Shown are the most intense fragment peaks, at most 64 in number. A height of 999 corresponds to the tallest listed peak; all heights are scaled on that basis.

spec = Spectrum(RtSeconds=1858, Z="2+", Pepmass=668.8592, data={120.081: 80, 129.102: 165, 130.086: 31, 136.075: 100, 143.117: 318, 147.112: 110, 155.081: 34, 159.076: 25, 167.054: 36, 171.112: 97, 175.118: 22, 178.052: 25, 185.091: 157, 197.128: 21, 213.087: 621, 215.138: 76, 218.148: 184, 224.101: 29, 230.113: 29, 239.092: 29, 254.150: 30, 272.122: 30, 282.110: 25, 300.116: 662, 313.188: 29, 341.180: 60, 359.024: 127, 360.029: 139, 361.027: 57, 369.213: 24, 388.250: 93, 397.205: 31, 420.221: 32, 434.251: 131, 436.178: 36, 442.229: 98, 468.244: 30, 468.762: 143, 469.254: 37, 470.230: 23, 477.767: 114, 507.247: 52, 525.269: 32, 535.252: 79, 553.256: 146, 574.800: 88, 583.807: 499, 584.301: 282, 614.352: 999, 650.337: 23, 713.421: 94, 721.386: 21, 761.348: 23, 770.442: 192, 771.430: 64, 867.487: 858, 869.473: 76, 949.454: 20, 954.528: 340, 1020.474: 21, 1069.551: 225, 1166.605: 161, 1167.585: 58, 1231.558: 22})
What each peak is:
| m/z | ion |
|---|---|
| 147.11 | y1 |
| 218.15 | y2 |
| 388.25 | y4 |
| 614.35 | y6 |
| 713.42 | y7 |
| 770.44 | y8 |
| 867.49 | y9 |
| 434.25 | y9++ |
| 954.53 | y10 |
| 477.77 | y10++ |
| 1069.55 | y11 |
| 1166.61 | y12 |
| 583.81 | y12++ |
| 171.11 | b2 |
| 470.23 | b5 |
| 949.45 | b10 |
| 129.10 | y1-H2O |
| 130.09 | y1-NH3 |
| 468.76 | y10-H2O++ |
| 469.25 | y10-NH3++ |
| 574.80 | y12-H2O++ |
| 143.12 | a2 |
| 442.23 | a5 |
| 155.08 | int. PG |
| 185.09 | int. SP |
| 197.13 | int. VP |
| 213.09 | int. PD |
| 254.15 | int. PGV |
| 341.18 | int. SPGV |
| 468.24 | int. PEGIA |
Proposed peptide: GLPDSPGVPEGIAK (very strong, 99%)
PTMs: none; Elemental formula: C59H97N15O20; Theoretical neutral mass: 1335.7034 Da; Precursor error: +0.3 ppm; Explained intensity: 70%; Species: Bacillus subtilis; Cleavage: one end was not made by the enzyme; Stretches of unproven order: G1-L2, P9-E10, G11-I12

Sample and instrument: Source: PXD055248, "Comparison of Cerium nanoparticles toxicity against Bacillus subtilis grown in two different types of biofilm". The sample derives from Bacillus subtilis. Conditions of this sample: strain: NCIB3610. The sample was digested using trypsin. Instrument for these spectra: Q Exactive.